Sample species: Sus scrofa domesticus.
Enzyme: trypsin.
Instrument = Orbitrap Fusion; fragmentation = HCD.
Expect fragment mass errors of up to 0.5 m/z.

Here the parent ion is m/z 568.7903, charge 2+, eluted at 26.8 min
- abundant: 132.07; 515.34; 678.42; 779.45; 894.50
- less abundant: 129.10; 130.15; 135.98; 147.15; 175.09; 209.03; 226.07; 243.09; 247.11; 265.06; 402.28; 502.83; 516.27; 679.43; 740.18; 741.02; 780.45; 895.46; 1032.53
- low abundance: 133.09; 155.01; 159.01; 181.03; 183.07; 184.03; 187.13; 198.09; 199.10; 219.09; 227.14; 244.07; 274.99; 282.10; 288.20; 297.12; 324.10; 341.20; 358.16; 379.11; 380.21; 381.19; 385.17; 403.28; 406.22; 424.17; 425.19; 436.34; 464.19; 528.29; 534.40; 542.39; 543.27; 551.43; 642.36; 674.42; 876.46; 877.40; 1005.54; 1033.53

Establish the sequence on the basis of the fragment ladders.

Precursor at m/z 568.7903 and 2+, hence neutral mass 1135.566 Da.

The y series goes from the C-terminus, and its starting value is water plus a proton (19.018):
y1 175.09: +156.07 = R
y2 288.20: +113.11 = L/I
y3 402.28: +114.08 = N
y4 515.34: +113.06 = L/I
y5 678.42: +163.08 = Y
y6 779.45: +101.03 = T
y7 894.50: +115.05 = D
Subtracting the last y ion from MH+: 242.07 = possibly E + L/I, or K/Q + N

Starting from a proton (1.007), the b series reads from the N-terminus:
b2 243.09: +242.08 = possibly E + L/I, or K/Q + N
b3 358.16: +115.07 = D

Partial sequence: <242.08>DTYLNLR. L stands for leucine or isoleucine, which have the same mass.

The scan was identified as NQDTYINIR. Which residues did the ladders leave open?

NQ accounts for the 242.08 gap (calc. 242.102).
Whole peptide: calculated 1135.562 Da, measured 1135.566.

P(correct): 0.99
Assignments:
- 175.09: y1 +R
- 288.20: y2 +I
- 402.28: y3 +N
- 515.34: y4 +I
- 678.42: y5 +Y
- 779.45: y6 +T
- 894.50: y7 +D
- 243.09: b2 +NQ
- 358.16: b3 +D
- 876.46: y7-H2O
- 1005.54: y8-NH3
- 226.07: b2-NH3
- 341.20: b3-NH3
- 135.98: imm(Y)
- 403.28: y3 13C
- 516.27: y4 13C
- 679.43: y5 13C
- 780.45: y6 13C
- 895.46: y7 13C